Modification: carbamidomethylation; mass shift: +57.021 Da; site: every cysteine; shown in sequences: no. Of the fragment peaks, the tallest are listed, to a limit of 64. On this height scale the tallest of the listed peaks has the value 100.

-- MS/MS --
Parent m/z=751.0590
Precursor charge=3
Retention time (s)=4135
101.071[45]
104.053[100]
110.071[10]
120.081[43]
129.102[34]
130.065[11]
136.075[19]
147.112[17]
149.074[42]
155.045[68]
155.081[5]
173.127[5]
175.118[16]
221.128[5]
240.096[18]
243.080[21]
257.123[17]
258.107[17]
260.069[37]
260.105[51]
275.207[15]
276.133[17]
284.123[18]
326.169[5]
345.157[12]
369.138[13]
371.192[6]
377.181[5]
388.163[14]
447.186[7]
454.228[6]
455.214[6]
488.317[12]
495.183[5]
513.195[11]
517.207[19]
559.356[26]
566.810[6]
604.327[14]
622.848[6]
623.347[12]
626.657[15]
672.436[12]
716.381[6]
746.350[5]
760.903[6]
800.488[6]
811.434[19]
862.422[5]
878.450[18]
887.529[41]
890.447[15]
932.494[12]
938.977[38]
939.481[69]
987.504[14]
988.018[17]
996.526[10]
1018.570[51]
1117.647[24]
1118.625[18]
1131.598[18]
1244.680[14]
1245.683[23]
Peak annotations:
| m/z | ion |
|---|---|
| 147.112 | y1+ |
| 275.207 | y2+ |
| 488.317 | y4+ |
| 559.356 | y5+ |
| 672.436 | y6+ |
| 800.488 | y7+ |
| 887.529 | y8+ |
| 1018.570 | y9+ |
| 1117.647 | y10+ |
| 1245.683 | y11+ |
| 623.347 | y11++ |
| 760.903 | y13++ |
| 811.434 | y14++ |
| 932.494 | y16++ |
| 996.526 | y17++ |
| 260.105 | b2+ |
| 388.163 | b3+ |
| 517.207 | b4+ |
| 129.102 | y1-H2O+ |
| 987.504 | y17-H2O++ |
| 988.018 | y17-NH3++ |
| 243.080 | b2-NH3+ |
| 240.096 | int. QE-H2O |
| 257.123 | int. QQ |
| 258.107 | int. QE |
| 276.133 | int. FQ |
| 371.192 | int. QEI |
| 377.181 | int. TFQ |
| 101.071 | imm(Q) |
| 104.053 | imm(M) |
| 120.081 | imm(F) |
Top candidate: MQQEITFQQVMSQIANVKK
Match probability: 0.99
Backbone bonds with an ion: 15 of 18
Protein: Mitochondrial calcium uniporter regulator 1 (MCUR1, Q96AQ8)
Measured neutral mass: 2250.155 Da

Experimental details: Biological source: Homo sapiens. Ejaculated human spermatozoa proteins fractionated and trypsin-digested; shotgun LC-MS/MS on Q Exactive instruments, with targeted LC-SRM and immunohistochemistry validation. Experimental condition: material: ejaculated spermatozoa. Protein digestion was performed with trypsin. The fragments were produced by HCD.